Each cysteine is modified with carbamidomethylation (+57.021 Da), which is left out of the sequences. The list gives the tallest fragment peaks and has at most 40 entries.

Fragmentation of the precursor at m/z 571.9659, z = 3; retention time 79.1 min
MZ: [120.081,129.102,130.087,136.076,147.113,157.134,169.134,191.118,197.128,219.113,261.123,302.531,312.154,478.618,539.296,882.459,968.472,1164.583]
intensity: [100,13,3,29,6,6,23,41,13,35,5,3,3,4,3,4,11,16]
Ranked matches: {"AFFALPVDNFTTKDK": "90%"}
Chemical formula: C81H120N18O23
Calculated mass: 1712.8774 Da
Precursor error: -0.9 ppm
Bond coverage: 4 of 14
What each peak is:
120.08: imm. F
129.10: y(1)-H2O
130.09: y(1)-NH3
147.11: y(1)
169.13: internal PV-CO
191.12: a(2)
197.13: internal PV
219.11: b(2)
312.15: internal PVD
968.47: y(8)
1164.58: y(10)

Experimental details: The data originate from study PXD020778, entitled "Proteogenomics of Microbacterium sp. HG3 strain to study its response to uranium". The sample was taken from Microbacterium sp. Conditions of this sample: strain: HG3. Cleaved with trypsin. Run on Q Exactive HF.